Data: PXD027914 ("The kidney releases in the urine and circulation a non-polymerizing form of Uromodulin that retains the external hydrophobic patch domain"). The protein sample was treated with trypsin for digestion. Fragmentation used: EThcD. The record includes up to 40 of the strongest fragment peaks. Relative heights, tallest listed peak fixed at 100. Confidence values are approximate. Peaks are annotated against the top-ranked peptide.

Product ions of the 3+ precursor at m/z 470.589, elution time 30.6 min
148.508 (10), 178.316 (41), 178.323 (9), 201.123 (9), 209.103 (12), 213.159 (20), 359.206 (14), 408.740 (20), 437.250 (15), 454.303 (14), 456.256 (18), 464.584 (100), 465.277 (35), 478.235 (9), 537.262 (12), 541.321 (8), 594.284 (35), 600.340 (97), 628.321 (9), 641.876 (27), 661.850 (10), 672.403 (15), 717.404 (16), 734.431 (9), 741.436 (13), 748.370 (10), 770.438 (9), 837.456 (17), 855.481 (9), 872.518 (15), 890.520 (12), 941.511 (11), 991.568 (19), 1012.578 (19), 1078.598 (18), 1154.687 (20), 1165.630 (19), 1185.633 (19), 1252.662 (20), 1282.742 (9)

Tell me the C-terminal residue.
Arginine [R].

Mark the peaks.
537.262 -> y5, 594.284 -> y6 +G, 748.370 -> z8, 1185.633 -> z12, 661.850 -> z13(2+) +H, 209.103 -> b2 +AH, 717.404 -> b7, 359.206 -> b7(2+), 408.740 -> b8(2+) +V, 437.250 -> b9(2+) +G, 734.431 -> c7, 890.520 -> c9 +VG, 991.568 -> c10 +T, 1078.598 -> c11 +S, 1165.630 -> c12 +S, 1252.662 -> c13 +S, 855.481 -> b9-H2O, 464.584 -> parent-H2O(3+)

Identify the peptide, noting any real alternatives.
{"AHNIPIAVGTSSSR": "confident"}

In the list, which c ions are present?
c7, c9, c10, c11, c12 and c13.

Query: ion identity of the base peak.
m/z 464.584 is due to parent-H2O(3+), that is, the whole peptide after loss of water.